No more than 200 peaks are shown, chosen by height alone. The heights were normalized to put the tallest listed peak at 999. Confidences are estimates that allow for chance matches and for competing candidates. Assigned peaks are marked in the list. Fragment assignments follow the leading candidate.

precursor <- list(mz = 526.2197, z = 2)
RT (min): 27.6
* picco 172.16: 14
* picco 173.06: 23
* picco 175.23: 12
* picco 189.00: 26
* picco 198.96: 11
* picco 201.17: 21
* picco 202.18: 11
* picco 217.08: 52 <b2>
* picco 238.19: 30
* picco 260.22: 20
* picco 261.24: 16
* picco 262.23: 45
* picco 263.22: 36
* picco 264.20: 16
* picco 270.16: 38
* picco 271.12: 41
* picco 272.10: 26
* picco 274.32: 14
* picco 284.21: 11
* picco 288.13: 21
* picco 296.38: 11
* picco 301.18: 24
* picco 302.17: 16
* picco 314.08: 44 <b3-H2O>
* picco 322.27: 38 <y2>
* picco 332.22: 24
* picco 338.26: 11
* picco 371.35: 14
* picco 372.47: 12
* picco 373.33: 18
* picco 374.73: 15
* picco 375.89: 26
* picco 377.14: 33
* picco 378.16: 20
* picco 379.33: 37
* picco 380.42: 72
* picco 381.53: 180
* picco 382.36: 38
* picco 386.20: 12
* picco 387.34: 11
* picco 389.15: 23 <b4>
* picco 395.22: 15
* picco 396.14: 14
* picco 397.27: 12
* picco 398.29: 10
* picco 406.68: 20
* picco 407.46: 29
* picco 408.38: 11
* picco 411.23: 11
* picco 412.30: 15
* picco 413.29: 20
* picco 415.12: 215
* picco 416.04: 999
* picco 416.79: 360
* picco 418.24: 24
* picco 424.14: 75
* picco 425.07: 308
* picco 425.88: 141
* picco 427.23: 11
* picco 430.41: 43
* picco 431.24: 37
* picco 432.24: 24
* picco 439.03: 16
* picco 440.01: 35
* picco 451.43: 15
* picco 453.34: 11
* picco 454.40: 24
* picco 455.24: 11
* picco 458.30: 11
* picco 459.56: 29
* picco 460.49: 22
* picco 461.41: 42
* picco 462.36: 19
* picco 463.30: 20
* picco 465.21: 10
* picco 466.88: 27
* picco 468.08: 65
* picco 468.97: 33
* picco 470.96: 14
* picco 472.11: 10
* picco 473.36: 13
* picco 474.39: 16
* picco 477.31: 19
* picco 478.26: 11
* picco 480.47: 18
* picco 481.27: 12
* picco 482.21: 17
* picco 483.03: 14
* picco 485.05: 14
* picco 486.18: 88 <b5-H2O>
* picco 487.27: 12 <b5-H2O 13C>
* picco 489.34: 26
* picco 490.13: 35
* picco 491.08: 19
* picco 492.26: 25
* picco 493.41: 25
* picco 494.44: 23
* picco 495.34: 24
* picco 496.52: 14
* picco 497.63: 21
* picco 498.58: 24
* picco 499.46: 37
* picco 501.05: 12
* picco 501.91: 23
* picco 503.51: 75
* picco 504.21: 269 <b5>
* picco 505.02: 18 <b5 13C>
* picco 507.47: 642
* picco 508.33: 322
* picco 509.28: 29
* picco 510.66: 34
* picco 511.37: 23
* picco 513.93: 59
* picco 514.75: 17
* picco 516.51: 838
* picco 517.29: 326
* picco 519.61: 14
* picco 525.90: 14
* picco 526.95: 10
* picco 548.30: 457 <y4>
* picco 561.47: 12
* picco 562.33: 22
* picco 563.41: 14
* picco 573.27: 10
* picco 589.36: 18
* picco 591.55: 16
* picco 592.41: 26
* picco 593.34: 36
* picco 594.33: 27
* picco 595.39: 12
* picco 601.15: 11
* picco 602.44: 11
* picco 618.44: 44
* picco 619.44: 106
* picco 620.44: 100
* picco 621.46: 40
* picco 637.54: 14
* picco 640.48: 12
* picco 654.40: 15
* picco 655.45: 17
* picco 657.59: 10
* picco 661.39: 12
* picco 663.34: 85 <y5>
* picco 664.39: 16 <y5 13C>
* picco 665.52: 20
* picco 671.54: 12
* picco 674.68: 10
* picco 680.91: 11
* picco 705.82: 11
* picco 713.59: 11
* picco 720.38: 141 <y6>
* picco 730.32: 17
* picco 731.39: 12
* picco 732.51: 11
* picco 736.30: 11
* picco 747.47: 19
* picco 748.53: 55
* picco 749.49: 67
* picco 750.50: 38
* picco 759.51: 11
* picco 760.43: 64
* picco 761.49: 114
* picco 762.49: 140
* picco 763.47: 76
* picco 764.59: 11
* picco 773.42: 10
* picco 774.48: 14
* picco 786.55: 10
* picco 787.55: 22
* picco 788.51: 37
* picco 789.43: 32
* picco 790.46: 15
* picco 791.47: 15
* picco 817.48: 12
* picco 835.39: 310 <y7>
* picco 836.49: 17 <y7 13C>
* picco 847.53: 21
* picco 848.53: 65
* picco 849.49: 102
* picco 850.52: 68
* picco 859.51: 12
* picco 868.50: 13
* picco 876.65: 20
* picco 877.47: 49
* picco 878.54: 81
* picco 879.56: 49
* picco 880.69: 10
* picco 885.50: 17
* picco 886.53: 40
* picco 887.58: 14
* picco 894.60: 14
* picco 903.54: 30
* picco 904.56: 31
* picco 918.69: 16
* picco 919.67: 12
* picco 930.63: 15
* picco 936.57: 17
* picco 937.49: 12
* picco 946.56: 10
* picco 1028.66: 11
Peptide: DTDGDPEFR
Confidence: almost certain
Formula: C43H62N12O19; Precursor mass error: -0.5 ppm; Matched intensity: 15%; Cleavages seen: 5 of 8; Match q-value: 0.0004; Neutral mass: 1050.425 Da; Order not shown by the fragments: D1-T2, P6-E7, F8-R9

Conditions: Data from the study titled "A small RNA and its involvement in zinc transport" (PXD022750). Biological source: Haloferax volcanii. Sample conditions: strain: H66; genotype: wild type; material: cells; extract: cytosolic fraction; medium: Hv-Ca medium with uracil; time: exponential phase (OD650 0.6-0.74). Proteolysis: trypsin. Fragmentation: CID; instrument: LTQ Orbitrap Velos. MS2 resolution: low (0.5 m/z tolerance).